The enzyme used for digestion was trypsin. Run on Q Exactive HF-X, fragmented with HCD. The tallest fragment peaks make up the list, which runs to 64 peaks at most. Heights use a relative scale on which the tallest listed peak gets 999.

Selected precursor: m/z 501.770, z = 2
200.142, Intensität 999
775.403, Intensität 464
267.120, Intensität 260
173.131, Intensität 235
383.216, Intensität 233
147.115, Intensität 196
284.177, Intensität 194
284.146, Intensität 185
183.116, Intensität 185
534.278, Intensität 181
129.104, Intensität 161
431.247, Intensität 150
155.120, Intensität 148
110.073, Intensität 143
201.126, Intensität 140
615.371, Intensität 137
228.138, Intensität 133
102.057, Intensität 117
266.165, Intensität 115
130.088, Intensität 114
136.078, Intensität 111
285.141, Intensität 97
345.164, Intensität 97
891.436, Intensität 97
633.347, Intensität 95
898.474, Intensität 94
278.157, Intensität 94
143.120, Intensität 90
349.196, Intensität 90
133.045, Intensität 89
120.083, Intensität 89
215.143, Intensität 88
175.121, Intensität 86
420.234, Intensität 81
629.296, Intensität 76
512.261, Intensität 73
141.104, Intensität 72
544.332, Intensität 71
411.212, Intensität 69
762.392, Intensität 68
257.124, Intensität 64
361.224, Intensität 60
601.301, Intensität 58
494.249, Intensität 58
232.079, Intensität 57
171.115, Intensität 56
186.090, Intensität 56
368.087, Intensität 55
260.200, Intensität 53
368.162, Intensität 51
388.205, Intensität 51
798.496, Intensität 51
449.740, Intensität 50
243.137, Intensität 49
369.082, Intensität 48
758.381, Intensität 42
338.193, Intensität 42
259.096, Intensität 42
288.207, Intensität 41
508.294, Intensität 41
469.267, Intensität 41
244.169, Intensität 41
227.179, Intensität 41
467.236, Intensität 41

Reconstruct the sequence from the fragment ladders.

For the precursor at m/z 501.770 in charge state 2+, the neutral mass is 1001.525 Da.

y ions, from the C-terminus, starting at water plus a proton (19.018):
y1 147.115: +128.097 = K
y2 284.177: +137.062 = H
y3 431.247: +147.070 = F
y4 544.332: +113.085 = L/I
y5 615.371: +71.039 = A
y6 775.403: +160.032 = C(+57.02)
Beyond the last y ion, up to the whole peptide (MH+): 227.13 = a gap consistent with A + R, or L/I + N, or Q + V

That gives <gap 227.13>C(+57.02)ALFHK; these steps do not settle the rest. Read L as L or I.

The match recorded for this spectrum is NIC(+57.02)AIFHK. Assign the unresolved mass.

Gap 227.13 -> NI (227.127)
Calculated mass 1001.512 Da; observed 1001.525 Da.

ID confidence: 99%
Identified fragments: H immonium at 110.073; F immonium at 120.083; y1-H2O at 129.104; y1-NH3 at 130.088; C(cam) immonium at 133.045; y1 at 147.115; a2 at 200.142; b2 at 228.138; y2-H2O at 266.165; y2 at 284.177; int IC(+57.02)A at 345.164; y6(2+) at 388.205; y3 at 431.247; y4 at 544.332; y5 at 615.371; y6-NH3 at 758.381; y6 at 775.403